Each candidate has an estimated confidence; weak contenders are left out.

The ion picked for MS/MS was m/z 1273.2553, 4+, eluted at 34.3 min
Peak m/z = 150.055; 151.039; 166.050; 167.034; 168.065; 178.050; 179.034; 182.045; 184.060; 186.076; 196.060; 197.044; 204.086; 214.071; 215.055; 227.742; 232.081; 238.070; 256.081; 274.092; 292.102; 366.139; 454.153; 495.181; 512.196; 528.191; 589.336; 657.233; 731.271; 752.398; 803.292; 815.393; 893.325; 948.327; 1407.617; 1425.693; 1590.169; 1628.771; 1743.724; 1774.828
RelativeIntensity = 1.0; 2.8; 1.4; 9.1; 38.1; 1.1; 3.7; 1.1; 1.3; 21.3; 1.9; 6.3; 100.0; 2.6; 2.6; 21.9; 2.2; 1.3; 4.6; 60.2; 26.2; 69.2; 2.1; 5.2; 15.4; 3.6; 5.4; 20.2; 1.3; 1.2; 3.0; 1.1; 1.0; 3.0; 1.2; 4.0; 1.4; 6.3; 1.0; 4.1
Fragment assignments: none
Assignment: no reliable match
Precursor neutral mass: 5088.992 Da

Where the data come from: Peptides were generated by digestion with trypsin. Fragmentation was done with HCD.